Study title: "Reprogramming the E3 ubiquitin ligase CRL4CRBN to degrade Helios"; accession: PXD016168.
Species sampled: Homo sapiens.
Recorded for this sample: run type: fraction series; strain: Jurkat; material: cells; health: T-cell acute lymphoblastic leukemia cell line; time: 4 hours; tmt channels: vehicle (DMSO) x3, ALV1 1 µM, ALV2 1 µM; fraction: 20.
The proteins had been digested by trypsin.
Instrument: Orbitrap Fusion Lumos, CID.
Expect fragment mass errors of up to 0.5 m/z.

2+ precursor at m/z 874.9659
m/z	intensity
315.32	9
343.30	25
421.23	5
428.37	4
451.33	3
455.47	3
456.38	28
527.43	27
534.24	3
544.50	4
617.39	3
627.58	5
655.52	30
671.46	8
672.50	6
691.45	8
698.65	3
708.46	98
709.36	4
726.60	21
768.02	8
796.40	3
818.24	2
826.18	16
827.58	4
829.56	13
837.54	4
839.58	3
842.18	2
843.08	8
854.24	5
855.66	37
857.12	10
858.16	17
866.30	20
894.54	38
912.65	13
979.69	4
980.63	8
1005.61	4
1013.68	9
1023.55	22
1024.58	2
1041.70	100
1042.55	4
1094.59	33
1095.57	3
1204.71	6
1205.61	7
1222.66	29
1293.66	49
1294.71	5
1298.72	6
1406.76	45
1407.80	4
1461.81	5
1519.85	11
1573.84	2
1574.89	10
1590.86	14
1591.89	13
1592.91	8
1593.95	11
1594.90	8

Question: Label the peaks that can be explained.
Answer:
451.33 → y3 +YIR
708.46 → y5 +PC[+57.0215]
894.54 → y7 +GE
1023.55 → y8 +E
1094.59 → y9 +A
1222.66 → y10 +Q
1293.66 → y11 +A
1406.76 → y12 +L
343.30 → b1 +[+229.1629]-L
456.38 → b2 +L
527.43 → b3 +A
655.52 → b4 +Q
726.60 → b5 +A
855.66 → b6 +E
912.65 → b7 +G
1041.70 → b8 +E
1298.72 → b10 +PC[+57.0215]
1461.81 → b11 +Y
1574.89 → b12 +I
691.45 → y5-NH3
1005.61 → y8-H2O
1204.71 → y10-H2O
1205.61 → y10-NH3
315.32 → a1
428.37 → a2
627.58 → a4
698.65 → a5
827.58 → a6
1013.68 → a8
866.30 → precursor-H2O^2+
709.36 → y5 isotope
1042.55 → b8 isotope
1095.57 → y9 isotope
1294.71 → y11 isotope
1407.80 → y12 isotope

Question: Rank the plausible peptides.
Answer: [+229.1629]-LLAQAEGEPC[+57.0215]YIR
Conf.: 0.99

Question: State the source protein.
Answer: Non-receptor tyrosine-protein kinase TYK2 (TYK2, P29597), residues 282 to 294.

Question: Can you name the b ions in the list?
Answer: b1, b2, b3, b4, b5, b6, b7, b8, b10, b11 and b12.

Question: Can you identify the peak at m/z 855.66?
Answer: It is b6 at m/z 855.66: the first 6 residues (LLAQAE), charge 1+.